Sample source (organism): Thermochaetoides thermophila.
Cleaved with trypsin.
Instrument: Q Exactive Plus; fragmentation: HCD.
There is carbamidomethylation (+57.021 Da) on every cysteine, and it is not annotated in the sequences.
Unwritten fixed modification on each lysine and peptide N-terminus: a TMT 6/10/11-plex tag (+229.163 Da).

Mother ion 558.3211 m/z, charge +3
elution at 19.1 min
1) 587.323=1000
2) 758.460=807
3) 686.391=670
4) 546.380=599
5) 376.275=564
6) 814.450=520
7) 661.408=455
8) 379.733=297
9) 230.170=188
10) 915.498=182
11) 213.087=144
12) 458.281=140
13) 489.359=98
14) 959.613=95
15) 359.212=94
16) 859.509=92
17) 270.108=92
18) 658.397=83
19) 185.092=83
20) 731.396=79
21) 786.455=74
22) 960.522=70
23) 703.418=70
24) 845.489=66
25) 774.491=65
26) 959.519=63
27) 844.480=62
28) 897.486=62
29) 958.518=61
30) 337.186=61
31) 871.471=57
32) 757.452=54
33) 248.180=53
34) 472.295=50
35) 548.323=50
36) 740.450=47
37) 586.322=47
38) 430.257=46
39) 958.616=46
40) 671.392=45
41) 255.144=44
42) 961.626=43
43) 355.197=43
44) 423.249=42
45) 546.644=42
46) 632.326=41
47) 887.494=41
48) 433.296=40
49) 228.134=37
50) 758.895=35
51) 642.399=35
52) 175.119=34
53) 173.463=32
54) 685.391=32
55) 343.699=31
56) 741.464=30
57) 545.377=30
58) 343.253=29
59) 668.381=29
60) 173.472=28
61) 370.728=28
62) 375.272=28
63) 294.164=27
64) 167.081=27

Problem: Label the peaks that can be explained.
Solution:
376.28 y1
489.36 y2
546.38 y3
661.41 y4
758.46 y5
379.73 y5^2
859.51 y6
430.26 y6^2
359.21 b1
458.28 b2
587.32 b3
686.39 b4
814.45 b5
915.50 b6
740.45 y5-18
370.73 y5-18^2
668.38 b4-18
897.49 b6-18
658.40 a4
786.46 a5
185.09 int PD-28
213.09 int PD
228.13 int VQ
270.11 int PDG
230.17 whole tag

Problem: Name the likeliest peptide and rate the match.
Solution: EVEVQTPDGIK - 99%